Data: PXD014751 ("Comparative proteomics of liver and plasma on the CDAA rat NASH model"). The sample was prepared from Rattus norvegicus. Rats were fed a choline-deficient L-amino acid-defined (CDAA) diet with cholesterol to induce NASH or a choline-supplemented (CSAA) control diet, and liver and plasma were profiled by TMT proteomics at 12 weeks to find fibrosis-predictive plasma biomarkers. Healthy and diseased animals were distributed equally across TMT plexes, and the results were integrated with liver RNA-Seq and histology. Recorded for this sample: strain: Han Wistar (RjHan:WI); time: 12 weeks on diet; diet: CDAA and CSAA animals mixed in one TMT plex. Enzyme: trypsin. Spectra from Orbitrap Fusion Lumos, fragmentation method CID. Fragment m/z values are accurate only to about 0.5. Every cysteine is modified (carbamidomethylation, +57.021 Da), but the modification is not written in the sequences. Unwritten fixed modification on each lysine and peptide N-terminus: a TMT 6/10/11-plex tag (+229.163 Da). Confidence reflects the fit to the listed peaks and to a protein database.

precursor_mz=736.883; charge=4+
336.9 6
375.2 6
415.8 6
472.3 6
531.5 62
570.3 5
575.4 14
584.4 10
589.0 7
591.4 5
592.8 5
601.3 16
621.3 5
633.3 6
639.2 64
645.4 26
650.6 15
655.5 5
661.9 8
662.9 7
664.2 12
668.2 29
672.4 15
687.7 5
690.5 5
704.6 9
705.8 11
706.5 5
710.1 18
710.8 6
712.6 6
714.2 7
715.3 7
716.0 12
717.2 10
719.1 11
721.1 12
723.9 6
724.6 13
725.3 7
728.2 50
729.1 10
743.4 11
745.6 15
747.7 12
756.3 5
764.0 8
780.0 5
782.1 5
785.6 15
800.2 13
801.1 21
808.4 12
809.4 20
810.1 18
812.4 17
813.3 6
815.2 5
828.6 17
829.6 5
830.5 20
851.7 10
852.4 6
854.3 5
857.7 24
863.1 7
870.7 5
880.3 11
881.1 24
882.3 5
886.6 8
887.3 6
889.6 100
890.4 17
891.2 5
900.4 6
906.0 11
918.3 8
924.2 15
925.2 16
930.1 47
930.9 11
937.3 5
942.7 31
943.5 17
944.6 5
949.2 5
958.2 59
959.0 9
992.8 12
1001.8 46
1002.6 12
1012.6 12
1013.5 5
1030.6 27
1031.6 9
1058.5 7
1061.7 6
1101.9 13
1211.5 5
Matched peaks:
| m/z | ion |
|---|---|
| 375.2 | y3 +SLR |
| 591.4 | y5 +SE |
| 1061.7 | y7 +KL |
| 531.5 | y7++ |
| 645.4 | y9++ +LD |
| 710.1 | y10++ +E |
| 745.6 | y11++ +A |
| 809.4 | y12++ +Q |
| 889.6 | y13++ +C |
| 958.2 | y14++ +H |
| 639.2 | y14+++ |
| 1001.8 | y15++ +S |
| 668.2 | y15+++ |
| 1101.9 | y17++ +SL |
| 472.3 | b2 +QN |
| 601.3 | b3 +E |
| 672.4 | b4 +A |
| 743.4 | b5 +A |
| 830.5 | b6 +S |
| 1030.6 | b8 +LS |
| 664.2 | b10++ +HC |
| 728.2 | b11++ +Q |
| 764.0 | b12++ +A |
| 828.6 | b13++ +E |
| 942.7 | b15++ +LD |
| 785.6 | b17+++ +KL |
| 812.4 | b6-H2O |
| 1012.6 | b8-H2O |
| 584.4 | b9++ or b3-NH3 |
| 1031.6 | b8 isotope |
Peptide: QNEAASLSHCQAELDKLSESLR, probability 0.99
Mods: only the fixed ones; Molecular formula: C117[13C]8H208N34[15N]2O43S; Calculated monoisotopic mass: 2943.5126 Da; Matched intensity: 53%; Bonds covered: 15 of 21; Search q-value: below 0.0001; Order taken from the database: Q1-N2, L14-D15, K16-L17, S18-E19, S20-R22